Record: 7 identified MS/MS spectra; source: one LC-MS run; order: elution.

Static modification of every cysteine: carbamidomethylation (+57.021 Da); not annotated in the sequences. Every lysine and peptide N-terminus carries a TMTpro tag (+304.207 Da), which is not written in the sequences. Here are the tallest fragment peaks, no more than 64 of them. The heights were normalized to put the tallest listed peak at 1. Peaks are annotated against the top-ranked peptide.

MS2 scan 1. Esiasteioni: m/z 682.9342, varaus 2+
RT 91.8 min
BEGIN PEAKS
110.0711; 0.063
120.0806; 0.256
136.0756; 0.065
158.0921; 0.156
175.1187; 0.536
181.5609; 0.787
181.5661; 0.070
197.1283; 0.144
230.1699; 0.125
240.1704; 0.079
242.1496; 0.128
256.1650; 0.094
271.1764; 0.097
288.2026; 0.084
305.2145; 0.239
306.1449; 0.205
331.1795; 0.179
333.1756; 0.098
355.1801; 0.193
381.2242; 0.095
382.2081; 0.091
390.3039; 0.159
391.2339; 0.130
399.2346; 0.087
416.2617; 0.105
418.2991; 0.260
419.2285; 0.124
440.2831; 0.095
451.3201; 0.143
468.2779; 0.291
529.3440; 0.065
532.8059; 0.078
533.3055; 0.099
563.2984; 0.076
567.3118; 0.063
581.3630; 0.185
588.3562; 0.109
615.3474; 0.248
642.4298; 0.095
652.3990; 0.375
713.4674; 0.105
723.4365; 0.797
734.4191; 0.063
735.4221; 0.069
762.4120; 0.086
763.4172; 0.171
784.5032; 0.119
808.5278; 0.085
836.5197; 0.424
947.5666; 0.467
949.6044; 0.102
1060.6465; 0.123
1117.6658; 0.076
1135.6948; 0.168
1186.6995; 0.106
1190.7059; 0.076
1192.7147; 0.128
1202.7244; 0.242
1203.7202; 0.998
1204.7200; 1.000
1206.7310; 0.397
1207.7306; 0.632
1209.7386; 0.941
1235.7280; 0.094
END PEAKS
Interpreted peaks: 175.1187 [y1 +R] | 288.2026 [y2 +L] | 416.2617 [y3 +Q] | 529.3440 [y4 +I] | 642.4298 [y5 +I] | 713.4674 [y6 +A] | 784.5032 [y7 +A] | 947.5666 [y8 +Y] | 418.2991 [b1 +L] | 581.3630 [b2 +Y] | 652.3990 [b3 +A] | 723.4365 [b4 +A] | 836.5197 [b5 +I] | 949.6044 [b6 +I] | 158.0921 [y1-NH3] | 271.1764 [y2-NH3] | 399.2346 [y3-NH3] | 390.3039 [a1] | 808.5278 [a5] | 256.1650 [internal AAI] | 306.1449 [internal YAA] | 419.2285 [internal YAAI] | 136.0756 [immonium Y] | 305.2145 [whole tag]
Sequence: LYAAIIQLR
Certainty: 99%

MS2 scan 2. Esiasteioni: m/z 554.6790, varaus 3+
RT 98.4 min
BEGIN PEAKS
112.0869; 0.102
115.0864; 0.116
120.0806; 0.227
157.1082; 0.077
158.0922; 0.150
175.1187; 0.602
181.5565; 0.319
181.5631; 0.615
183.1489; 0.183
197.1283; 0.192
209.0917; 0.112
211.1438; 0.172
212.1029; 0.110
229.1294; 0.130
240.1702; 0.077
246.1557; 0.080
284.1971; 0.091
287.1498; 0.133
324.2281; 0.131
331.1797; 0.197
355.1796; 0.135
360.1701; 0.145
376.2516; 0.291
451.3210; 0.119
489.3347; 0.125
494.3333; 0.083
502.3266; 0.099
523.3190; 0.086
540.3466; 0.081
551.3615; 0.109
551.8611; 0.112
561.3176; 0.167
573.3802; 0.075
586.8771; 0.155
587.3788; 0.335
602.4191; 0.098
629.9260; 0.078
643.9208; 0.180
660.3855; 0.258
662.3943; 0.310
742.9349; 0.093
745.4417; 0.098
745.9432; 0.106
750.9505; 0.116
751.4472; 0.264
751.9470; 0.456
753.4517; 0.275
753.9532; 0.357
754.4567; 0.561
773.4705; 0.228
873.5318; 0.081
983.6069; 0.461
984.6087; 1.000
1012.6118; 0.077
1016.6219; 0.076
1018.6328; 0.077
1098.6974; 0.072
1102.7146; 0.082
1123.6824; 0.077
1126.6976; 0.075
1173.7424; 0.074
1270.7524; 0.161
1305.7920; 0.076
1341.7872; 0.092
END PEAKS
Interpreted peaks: 175.1187 [y1 +R] | 246.1557 [y2 +A] | 561.3176 [y5 +ALM] | 660.3855 [y6 +V] | 773.4705 [y7 +I] | 983.6069 [y9 +PI] | 376.2516 [b1 +A] | 523.3190 [b2 +F] | 551.3615 [b7 2+] | 586.8771 [b8 2+ +A] | 157.1082 [y1-H2O] | 158.0922 [y1-NH3] | 229.1294 [y2-NH3] | 360.1701 [y3-NH3] | 662.3943 [b3-NH3] | 284.1971 [internal IVA] | 324.2281 [internal PII] | 494.3333 [internal PIIVA] | 112.0869 [immonium R-NH3] | 120.0806 [immonium F] | 551.8611 [b7 2+ 13C]
Sequence: AFRPIIVALMAR
Certainty: 99%

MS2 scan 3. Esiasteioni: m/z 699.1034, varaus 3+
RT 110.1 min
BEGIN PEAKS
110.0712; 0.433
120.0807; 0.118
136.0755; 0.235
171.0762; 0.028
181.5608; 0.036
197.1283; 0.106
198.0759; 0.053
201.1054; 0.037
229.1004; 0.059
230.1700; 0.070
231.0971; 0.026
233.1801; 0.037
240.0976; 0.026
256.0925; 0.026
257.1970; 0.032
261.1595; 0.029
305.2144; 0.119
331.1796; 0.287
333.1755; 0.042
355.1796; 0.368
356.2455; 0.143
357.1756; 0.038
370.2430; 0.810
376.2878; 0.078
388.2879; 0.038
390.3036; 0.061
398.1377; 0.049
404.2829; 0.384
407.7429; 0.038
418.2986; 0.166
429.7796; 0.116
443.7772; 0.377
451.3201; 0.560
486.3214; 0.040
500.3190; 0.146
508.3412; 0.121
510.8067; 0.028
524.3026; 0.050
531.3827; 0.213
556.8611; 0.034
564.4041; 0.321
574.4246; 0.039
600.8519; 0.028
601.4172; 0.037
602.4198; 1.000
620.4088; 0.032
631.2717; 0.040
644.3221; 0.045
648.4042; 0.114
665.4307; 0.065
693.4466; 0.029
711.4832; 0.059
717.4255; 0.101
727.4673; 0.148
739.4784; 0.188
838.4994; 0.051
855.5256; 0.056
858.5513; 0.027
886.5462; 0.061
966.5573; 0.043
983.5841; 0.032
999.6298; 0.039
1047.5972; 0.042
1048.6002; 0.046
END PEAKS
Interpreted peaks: 451.3201 [y1 +K] | 564.4041 [y2 +L] | 727.4673 [y3 +Y] | 855.5256 [y4 +Q] | 983.5841 [y5 +Q] | 418.2986 [b1 +I] | 531.3827 [b2 +I] | 602.4198 [b3 +A] | 739.4784 [b4 +H] | 370.2430 [b4 2+] | 886.5462 [b5 +F] | 443.7772 [b5 2+] | 999.6298 [b6 +L] | 500.3190 [b6 2+] | 556.8611 [b7 2+ +I] | 838.4994 [y4-NH3] | 966.5573 [y5-NH3] | 390.3036 [a1] | 574.4246 [a3] | 711.4832 [a4] | 858.5513 [a5] | 261.1595 [internal FL] | 110.0712 [immonium H] | 120.0807 [immonium F] | 136.0755 [immonium Y] | 305.2144 [whole tag]
Sequence: IIAHFLIQQYLK
Certainty: 99%

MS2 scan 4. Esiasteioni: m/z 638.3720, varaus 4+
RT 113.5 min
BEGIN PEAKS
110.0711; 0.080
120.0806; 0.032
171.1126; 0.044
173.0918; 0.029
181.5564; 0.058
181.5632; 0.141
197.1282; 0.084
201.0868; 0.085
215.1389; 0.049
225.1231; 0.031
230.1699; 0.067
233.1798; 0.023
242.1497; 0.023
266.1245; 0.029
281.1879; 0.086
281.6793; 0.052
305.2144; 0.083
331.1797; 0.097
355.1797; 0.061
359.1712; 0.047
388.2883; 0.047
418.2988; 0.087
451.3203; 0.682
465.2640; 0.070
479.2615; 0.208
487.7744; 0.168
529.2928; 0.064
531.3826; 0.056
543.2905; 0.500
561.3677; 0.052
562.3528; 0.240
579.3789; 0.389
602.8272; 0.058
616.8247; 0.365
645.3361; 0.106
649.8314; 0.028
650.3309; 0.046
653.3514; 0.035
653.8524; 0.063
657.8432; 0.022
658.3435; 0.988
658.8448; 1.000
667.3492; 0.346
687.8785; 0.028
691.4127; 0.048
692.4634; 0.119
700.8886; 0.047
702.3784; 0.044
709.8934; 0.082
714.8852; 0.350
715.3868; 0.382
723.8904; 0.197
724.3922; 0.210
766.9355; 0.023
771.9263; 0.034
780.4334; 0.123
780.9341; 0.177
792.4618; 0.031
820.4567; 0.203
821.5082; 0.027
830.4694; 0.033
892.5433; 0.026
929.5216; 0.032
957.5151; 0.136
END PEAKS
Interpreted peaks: 451.3203 [y1 +K] | 579.3789 [y2 +Q] | 692.4634 [y3 +L] | 821.5082 [y4 +E] | 892.5433 [y5 +A] | 418.2988 [b1 +L] | 531.3826 [b2 +L] | 691.4127 [b3 +C] | 820.4567 [b4 +E] | 957.5151 [b5 +H] | 479.2615 [b5 2+] | 543.2905 [b6 2+ +Q] | 616.8247 [b7 2+ +F] | 667.3492 [b8 2+ +T] | 723.8904 [b9 2+ +I] | 780.4334 [b10 2+ +I] | 561.3677 [y2-H2O] | 562.3528 [y2-NH3] | 281.6793 [y2-NH3 2+] | 658.3435 [b8-H2O 2+] | 714.8852 [b9-H2O 2+] | 771.9263 [b10-NH3 2+] | 792.4618 [a4] | 929.5216 [a5] | 171.1126 [internal VA] | 173.0918 [internal AE-CO] | 197.1282 [internal TI-H2O] | 201.0868 [internal AE] | 215.1389 [internal TI] | 242.1497 [internal LQ] | 266.1245 [internal HQ] | 110.0711 [immonium H] | 120.0806 [immonium F] | 305.2144 [whole tag] | 658.8448 [b8-H2O 2+ 13C] | 715.3868 [b9-H2O 2+ 13C] | 724.3922 [b9 2+ 13C] | 780.9341 [b10 2+ 13C]
Sequence: LLCEHQFTIIVAELQK
Certainty: 99%

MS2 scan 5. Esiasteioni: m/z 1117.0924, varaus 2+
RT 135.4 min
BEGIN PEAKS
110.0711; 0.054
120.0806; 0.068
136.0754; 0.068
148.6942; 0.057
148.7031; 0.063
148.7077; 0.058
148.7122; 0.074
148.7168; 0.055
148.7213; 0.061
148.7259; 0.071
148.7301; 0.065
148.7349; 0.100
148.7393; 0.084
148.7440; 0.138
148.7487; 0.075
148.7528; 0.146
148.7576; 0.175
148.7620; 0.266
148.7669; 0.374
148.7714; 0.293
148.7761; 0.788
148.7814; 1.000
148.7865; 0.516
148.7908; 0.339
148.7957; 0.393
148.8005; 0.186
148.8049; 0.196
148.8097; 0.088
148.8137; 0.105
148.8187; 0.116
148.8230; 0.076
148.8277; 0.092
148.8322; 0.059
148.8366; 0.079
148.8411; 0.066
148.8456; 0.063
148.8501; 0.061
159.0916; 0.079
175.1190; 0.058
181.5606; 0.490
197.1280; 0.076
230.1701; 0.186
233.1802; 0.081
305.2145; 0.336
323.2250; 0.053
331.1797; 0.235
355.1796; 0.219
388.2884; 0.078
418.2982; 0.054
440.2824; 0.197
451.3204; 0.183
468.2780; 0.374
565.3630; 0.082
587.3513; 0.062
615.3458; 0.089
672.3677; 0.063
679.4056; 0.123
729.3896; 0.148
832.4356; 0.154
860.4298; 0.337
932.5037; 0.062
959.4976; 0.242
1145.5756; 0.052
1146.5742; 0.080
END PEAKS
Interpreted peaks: 451.3204 [y1 +K] | 565.3630 [y2 +N] | 679.4056 [y3 +N] | 468.2780 [b1 +Y] | 615.3458 [b2 +F] | 672.3677 [b3 +G] | 729.3896 [b4 +G] | 860.4298 [b5 +M] | 959.4976 [b6 +V] | 1145.5756 [b7 +W] | 440.2824 [a1] | 587.3513 [a2] | 832.4356 [a5] | 120.0806 [immonium F] | 136.0754 [immonium Y] | 159.0916 [immonium W] | 305.2145 [whole tag]
Sequence: YFGGMVWYFVNNK
Certainty: 99%

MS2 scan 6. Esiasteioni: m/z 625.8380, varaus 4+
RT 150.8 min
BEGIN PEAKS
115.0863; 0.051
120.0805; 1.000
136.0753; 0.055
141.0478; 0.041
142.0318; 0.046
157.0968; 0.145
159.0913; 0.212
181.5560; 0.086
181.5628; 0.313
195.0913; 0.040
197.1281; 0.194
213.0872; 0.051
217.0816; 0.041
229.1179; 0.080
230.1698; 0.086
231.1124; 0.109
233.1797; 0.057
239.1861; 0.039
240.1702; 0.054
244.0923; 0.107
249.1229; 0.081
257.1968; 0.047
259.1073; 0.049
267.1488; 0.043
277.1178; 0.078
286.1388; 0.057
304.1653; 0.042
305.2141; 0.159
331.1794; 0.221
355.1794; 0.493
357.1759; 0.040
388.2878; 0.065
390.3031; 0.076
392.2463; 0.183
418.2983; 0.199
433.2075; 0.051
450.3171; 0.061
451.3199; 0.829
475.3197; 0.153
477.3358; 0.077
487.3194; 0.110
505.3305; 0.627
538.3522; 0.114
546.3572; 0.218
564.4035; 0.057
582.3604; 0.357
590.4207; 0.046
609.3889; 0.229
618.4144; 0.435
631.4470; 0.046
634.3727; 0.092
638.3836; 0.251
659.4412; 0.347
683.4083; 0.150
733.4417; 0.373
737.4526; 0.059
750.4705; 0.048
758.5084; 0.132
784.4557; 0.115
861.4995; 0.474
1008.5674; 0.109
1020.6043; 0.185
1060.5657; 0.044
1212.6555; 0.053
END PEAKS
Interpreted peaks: 451.3199 [y1 +K] | 582.3604 [y2 +M] | 683.4083 [y3 +T] | 784.4557 [y4 +T] | 1060.5657 [y6 +FE] | 392.2463 [b1 +S] | 505.3305 [b2 +L] | 618.4144 [b3 +I] | 733.4417 [b4 +D] | 861.4995 [b5 +Q] | 1008.5674 [b6 +F] | 1212.6555 [b8 +FG] | 487.3194 [b2-H2O] | 477.3358 [a2] | 590.4207 [a3] | 157.0968 [internal GV] | 229.1179 [internal ID] | 244.0923 [internal DQ] | 249.1229 [internal EF-CO] | 259.1073 [internal EF-H2O] | 277.1178 [internal EF] | 286.1388 [internal GVE] | 304.1653 [internal FGV] | 357.1759 [internal IDQ] | 433.2075 [internal FGVE] | 120.0805 [immonium F] | 305.2141 [whole tag]
Sequence: SLIDQFFGVEFETTMK
Certainty: 99%
Looks chimeric with: LQIVFDFVASK (3+, m/z 625.71): 538.3522 [y2] | 546.3572 [b2] | 609.3889 [y3] | 659.4412 [b3] | 758.5084 [b4] | 1020.6043 [b6]

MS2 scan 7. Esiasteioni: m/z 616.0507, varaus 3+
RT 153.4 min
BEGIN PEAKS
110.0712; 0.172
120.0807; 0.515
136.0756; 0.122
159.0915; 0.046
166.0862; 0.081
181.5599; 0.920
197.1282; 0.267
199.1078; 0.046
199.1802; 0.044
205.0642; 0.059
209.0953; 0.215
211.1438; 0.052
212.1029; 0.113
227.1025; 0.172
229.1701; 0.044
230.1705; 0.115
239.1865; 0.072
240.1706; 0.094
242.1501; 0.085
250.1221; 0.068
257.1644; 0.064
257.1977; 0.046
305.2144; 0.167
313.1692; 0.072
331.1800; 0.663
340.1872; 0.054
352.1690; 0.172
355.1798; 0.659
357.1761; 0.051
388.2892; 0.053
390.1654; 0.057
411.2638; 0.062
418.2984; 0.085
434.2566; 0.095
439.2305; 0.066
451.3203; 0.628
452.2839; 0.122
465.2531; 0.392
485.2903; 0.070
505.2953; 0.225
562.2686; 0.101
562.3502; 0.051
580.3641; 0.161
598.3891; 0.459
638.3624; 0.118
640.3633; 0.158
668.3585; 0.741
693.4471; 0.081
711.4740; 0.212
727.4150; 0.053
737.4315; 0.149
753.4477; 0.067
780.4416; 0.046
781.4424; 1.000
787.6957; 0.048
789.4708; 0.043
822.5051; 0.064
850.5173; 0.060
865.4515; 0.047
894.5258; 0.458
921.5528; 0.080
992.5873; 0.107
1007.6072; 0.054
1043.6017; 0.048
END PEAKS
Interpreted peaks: 451.3203 [y1 +K] | 598.3891 [y2 +F] | 711.4740 [y3 +L] | 434.2566 [b1 +E] | 505.2953 [b2 +A] | 668.3585 [b3 +Y] | 781.4424 [b4 +L] | 894.5258 [b5 +L] | 1007.6072 [b6 +L] | 822.5051 [y4-NH3] | 640.3633 [a3] | 753.4477 [a4] | 242.1501 [internal LQ] | 120.0807 [immonium F] | 136.0756 [immonium Y] | 305.2144 [whole tag]
Sequence: EAYLLLQLFK
Certainty: 99%

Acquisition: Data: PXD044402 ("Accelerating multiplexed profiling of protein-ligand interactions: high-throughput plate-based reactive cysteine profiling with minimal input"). The analysed material came from Homo sapiens. Recorded for this sample: strain: HEK293T; material: cell lysate; extract: DBIA-labelled cysteine peptides, streptavidin enrichment. For digestion, trypsin was used. Instrument: Orbitrap Eclipse, HCD.